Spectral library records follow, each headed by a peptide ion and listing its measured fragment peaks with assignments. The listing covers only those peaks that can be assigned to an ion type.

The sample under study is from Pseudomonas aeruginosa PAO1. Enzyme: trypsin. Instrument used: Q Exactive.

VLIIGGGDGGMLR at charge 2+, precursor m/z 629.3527
1045.537 = 24 = y11
932.461 = 56 = y10
819.375 = 100 = y9
762.353 = 16 = y8
705.329 = 3 = y7
533.284 = 33 = y5
326.243 = 25 = b3
284.196 = 2 = int IIG
227.174 = 4 = int LI
213.159 = 83 = b2
199.180 = 21 = int LI-CO
185.164 = 47 = a2
175.119 = 20 = y1
171.113 = 3 = int IG
158.092 = 3 = y1-NH3
157.108 = 2 = y1-H2O
Reliability: 99%

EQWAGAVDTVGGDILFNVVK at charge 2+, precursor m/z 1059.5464
1674.904 = 23 = y17
1603.868 = 49 = y16
1475.806 = 64 = y14
1376.742 = 76 = y13
1261.728 = 37 = y12
1061.598 = 100 = y10
832.515 = 16 = y7
719.439 = 22 = y6
625.272 = 19 = b6-H2O
606.357 = 50 = y5
554.233 = 23 = b5-H2O
497.214 = 51 = b4-H2O
459.291 = 37 = y4
444.188 = 18 = b3
426.175 = 88 = b3-H2O
315.144 = 15 = int QW
258.106 = 78 = b2
246.181 = 14 = y2
240.097 = 45 = b2-H2O
159.091 = 57 = imm W
Reliability: 99%

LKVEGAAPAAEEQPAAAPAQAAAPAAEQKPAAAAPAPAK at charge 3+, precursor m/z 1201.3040
2114.061 = 15 = b23
1998.090 = 24 = y22
1631.880 = 20 = y18 isotope
1630.878 = 16 = y18
1604.831 = 51 = b17
1560.855 = 26 = y17 isotope
1559.846 = 21 = y17
1534.789 = 15 = b16 isotope
1533.795 = 15 = b16
1516.764 = 8 = b16-NH3
1515.786 = 8 = b16-H2O
1489.816 = 100 = y16 isotope
1488.815 = 95 = y16
1467.261 = 21 = y32++
1320.711 = 8 = y14
1294.663 = 29 = b13
1249.689 = 13 = y13
1166.607 = 9 = b12
1154.624 = 21 = y26++
1120.645 = 14 = y12
999.537 = 22 = y22++
992.578 = 10 = y11
908.514 = 13 = b10
864.493 = 58 = y10
837.479 = 9 = b9
780.938 = 15 = y17++ isotope
780.434 = 10 = y17++
744.910 = 39 = y16++
696.378 = 10 = y15++
669.395 = 42 = b7
626.274 = 22 = int PAAEEQ
598.357 = 10 = b6
554.329 = 11 = y6
510.263 = 20 = int PAQAAA
497.233 = 9 = int PAAEQ
483.292 = 37 = y5
439.230 = 20 = int PAQAA
369.178 = 12 = int PAAE
368.193 = 20 = int QPAA
315.203 = 43 = y3
311.171 = 14 = int AAPA
297.156 = 29 = int QPA
242.187 = 8 = b2
240.134 = 25 = int AAP
169.097 = 21 = int AP
Reliability: 99%